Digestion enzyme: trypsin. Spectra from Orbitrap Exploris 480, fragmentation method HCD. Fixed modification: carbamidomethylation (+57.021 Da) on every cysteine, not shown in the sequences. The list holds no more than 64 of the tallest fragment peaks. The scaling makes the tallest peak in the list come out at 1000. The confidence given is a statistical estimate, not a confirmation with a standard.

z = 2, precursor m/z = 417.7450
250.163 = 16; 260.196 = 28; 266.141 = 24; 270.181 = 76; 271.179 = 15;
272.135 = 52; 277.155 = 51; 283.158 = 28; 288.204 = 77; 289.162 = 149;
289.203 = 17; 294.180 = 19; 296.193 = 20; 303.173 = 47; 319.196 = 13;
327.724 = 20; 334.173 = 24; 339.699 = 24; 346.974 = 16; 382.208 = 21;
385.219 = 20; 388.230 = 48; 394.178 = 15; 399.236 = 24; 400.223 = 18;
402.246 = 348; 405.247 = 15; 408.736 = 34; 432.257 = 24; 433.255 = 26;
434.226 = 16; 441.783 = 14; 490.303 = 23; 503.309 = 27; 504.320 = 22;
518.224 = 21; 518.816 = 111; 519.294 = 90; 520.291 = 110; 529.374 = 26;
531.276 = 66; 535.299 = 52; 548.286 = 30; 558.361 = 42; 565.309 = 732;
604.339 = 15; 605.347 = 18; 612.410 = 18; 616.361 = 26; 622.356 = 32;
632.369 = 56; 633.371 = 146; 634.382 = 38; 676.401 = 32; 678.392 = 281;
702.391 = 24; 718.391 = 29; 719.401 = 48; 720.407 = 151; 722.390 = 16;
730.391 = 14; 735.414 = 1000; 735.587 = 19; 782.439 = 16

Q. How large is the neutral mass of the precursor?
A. 833.475 Da, which is the difference m/z − 1.00728 multiplied by 2.

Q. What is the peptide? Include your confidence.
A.
* VGLYLNR 99%

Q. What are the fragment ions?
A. y6 at 735.414, y4 at 565.309, y3 at 402.246, y5 at 678.392, y2 at 289.162, b3 at 270.181, y2-NH3 at 272.135, int LY at 277.155, precursor-H2O(2+) at 408.736, y4-NH3 at 548.286, y6-NH3 at 718.391, y4(2+) at 283.158, y5(2+) at 339.699, int GLY at 334.173, y3-NH3 at 385.219

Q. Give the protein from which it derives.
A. Non-ribosomal peptide synthase (MXAN_4598, Q1D3K7), residues 510 to 516.